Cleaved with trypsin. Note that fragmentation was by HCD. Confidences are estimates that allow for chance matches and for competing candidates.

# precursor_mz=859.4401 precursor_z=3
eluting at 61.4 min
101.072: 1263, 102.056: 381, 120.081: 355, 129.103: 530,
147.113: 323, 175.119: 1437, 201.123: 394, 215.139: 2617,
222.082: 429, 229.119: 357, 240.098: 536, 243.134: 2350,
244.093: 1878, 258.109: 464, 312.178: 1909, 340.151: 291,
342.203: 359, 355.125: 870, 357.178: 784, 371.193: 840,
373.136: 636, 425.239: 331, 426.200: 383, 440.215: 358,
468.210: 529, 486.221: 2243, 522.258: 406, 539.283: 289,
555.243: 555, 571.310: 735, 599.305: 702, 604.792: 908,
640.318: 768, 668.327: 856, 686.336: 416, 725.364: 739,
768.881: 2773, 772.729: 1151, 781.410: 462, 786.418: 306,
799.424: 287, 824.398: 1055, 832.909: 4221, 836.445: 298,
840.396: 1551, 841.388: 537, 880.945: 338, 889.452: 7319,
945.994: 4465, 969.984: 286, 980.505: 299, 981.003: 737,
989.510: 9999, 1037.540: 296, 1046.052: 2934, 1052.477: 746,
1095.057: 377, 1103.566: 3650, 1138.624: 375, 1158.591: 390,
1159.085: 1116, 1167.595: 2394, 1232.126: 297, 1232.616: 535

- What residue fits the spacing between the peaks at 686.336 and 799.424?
  Here the gap is 113.088, a match for leucine or isoleucine (L/I) with its residue mass of 113.084.

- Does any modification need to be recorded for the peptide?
  No.

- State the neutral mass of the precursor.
  Take the m/z, subtract 1.00728, multiply what remains by 3, and you get 2575.298 Da.

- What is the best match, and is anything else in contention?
  LEQDLSIIQSIQRPDAEGAAEHR - 0.99

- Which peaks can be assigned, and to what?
    989.51 y18^2
  889.45 y16^2
  945.99 y17^2
  832.91 y15^2
  1103.57 y20^2
  1046.05 y19^2
  768.88 y14^2
  215.14 a2
  1167.60 y21^2
  243.13 b2
  486.22 b4
  312.18 y2
  244.09 internal QD
  840.40 y8
  175.12 y1
  101.07 immonium Q
  1159.09 y21-NH3^2
  824.40 y15-NH3^2
  604.79 y11^2
  355.13 internal EQD-H2O
  668.33 b6-H2O
  371.19 b3
  357.18 internal QDL
  640.32 y6
  1052.48 y10
  725.36 y13^2
  981.00 y18-NH3^2
  571.31 a5
  599.31 b5
  373.14 internal EQD
  240.10 internal EQ-H2O
  468.21 b4-H2O
  258.11 internal EQ
  781.41 b7-H2O
  686.34 b6
  201.12 internal LS
  1158.59 y21-H2O^2
  102.06 immonium E
  1095.06 y20-NH3^2
  229.12 internal DL
  880.95 y16-NH3^2
  980.51 y18-H2O^2
  1232.13 y22^2
  1037.54 y19-NH3^2
  799.42 b7

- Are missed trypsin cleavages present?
  None were missed.

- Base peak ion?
  Ion y18^2 is the peak at m/z 989.510: the last 18 residues (SIIQSIQRPDAEGAAEHR), charge 2+.

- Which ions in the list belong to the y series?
  y1, y2, y6, y8, y10, y11, y13, y14, y15, y16, y17, y18, y19, y20, y21 and y22.

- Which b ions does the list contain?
  b2, b3, b4, b5, b6 and b7.